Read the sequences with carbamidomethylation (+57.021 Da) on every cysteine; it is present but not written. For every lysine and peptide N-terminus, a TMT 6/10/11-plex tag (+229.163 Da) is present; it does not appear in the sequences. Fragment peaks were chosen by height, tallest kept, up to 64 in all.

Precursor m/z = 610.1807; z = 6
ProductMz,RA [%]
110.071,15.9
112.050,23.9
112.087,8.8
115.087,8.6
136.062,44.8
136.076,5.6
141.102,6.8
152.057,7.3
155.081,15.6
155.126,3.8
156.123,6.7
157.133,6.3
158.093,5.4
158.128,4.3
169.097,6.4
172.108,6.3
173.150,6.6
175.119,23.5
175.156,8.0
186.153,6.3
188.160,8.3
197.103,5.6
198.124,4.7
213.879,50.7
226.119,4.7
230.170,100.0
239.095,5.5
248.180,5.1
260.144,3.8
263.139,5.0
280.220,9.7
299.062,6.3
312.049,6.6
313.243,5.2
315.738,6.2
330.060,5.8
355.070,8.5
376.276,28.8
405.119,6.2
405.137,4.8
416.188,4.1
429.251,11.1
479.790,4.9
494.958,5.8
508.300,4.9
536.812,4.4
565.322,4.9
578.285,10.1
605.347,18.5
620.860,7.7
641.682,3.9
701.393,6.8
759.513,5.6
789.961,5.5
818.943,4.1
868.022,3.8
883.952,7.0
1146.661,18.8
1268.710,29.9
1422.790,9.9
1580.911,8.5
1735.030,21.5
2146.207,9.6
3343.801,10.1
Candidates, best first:
  KAEGGGGGGRPGAPAAGDGKTEQKGGDK [probable, 90%]
PTMs: only the fixed ones | Precursor mass error: -0.3 ppm | Cleavages seen: 9 of 27 | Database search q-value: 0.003 | From protein: Heterogeneous nuclear ribonucleoprotein U (HNRNPU, Q00839) | Taxon: Homo sapiens | Precursor neutral mass: 3655.041 Da | Residues the ladder does not order: K1-G6, P11-A13, P14-D18, G19-K24, G25-D27
Matched peaks: [(112.087, "R-NH3 immonium"), (226.119, "PGA internal"), (230.170, "cleaved tag"), (376.276, "y(1)"), (429.251, "b(10)^3+"), (479.790, "b(6)^2+"), (508.300, "b(7)^2+"), (536.812, "b(8)^2+"), (565.322, "b(9)^2+"), (605.347, "y(4)"), (759.513, "a(3)"), (868.022, "y(10)^2+"), (1268.710, "b(10)-NH3"), (1422.790, "b(12)-NH3"), (1735.030, "y(10)"), (2146.207, "y(15)")]

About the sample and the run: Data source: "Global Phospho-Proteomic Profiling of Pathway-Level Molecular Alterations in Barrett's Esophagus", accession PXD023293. The sample was obtained from Homo sapiens. Conditions of this sample: material: esophageal biopsy; multiplexed: Barrett's esophagus, paired adjacent normal and non-Barrett's control biopsies. The digesting enzyme was trypsin. Acquisition instrument: Q Exactive HF-X. Fragment m/z values are singly charged equivalents where a charge could be assigned, and as recorded otherwise.